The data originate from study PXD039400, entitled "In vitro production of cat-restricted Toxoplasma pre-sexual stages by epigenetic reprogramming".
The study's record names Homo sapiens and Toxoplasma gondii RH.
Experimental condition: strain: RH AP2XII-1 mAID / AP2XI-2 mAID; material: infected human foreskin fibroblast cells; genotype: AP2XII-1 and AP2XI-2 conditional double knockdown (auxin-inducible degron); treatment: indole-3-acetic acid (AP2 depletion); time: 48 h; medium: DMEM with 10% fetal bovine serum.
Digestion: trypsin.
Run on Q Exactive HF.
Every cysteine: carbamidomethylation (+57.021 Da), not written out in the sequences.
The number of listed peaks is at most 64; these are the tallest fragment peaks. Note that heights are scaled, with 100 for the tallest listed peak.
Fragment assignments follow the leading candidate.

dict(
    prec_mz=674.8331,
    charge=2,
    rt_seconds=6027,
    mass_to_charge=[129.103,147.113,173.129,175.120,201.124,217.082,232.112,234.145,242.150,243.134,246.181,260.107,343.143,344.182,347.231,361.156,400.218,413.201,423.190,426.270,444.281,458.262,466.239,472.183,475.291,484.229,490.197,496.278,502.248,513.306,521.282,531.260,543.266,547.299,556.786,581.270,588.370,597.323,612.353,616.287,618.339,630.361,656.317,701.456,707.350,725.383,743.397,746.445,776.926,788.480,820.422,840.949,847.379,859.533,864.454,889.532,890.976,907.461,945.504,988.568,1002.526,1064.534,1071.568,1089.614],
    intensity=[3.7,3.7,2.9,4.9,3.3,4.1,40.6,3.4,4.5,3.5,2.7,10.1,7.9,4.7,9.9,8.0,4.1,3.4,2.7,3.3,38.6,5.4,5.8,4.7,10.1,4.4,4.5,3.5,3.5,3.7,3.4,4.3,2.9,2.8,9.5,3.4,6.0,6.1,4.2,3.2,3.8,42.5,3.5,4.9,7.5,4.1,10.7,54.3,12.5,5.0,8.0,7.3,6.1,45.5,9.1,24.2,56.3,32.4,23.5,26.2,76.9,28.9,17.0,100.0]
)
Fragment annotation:
- y1-H2O, 129.103
- y1, 147.113
- y2, 246.181
- y3, 347.231
- y4-H2O, 426.270
- y4, 444.281
- y10-H2O++, 556.786
- y5-H2O, 612.353
- y5, 630.361
- y8, 945.504
- y9, 1002.526
Assignment: MSQGSLDWPTVK
ID confidence: near certain
Mods: none; Chemical formula: C59H93N15O19S; Error: +1.7 ppm; Backbone bonds with an ion: 7 of 11; From protein: glycine--tRNA ligase (BN1205_077460, B9QBW5); Location: 749-760; Species: Toxoplasma gondii; Residues the ladder does not order: M1-Q3, S5-D7
Looks chimeric with: CVTEIASLQLSK [z=2] - y2 234.145, b2 260.107, b3 361.156, y4 475.291, b4 490.197, y5 588.370, y7 746.445, y9 988.568, y10 1089.614